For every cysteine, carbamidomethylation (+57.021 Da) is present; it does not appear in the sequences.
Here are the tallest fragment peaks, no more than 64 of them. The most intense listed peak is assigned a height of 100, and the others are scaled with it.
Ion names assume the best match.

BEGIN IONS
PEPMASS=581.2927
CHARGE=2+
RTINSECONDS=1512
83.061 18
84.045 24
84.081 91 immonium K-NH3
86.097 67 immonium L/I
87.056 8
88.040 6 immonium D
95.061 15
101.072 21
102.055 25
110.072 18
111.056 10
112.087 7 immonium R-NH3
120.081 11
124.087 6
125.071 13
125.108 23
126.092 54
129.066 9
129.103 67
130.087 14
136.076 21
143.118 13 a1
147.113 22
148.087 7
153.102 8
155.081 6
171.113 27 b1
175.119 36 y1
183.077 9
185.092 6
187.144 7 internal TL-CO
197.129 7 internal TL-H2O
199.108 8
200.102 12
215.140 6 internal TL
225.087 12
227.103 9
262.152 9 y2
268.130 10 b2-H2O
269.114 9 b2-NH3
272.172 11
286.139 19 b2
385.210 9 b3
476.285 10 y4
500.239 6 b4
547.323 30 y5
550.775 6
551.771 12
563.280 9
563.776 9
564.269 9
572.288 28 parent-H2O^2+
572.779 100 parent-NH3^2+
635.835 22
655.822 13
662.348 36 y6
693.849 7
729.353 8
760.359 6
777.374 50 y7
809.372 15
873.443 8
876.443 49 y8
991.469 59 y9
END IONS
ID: [Acetyl]-KDVDDATLSR, probable, 90%
Modified residues: acetylation on the N-terminus | Molecular formula: C47H80N14O20 | Mass error: +3.0 ppm | Intensity explained: 54% | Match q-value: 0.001

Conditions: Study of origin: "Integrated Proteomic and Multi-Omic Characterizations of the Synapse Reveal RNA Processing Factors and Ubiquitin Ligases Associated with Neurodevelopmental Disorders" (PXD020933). The study covers Homo sapiens and Mus musculus. Sample conditions: strain: hiPSC-derived induced neurons; material: induced neurons; time: 3 weeks; extract: postsynaptic density fraction. Cleavage enzyme: trypsin. Spectra were acquired by HCD fragmentation; the instrument was Q Exactive.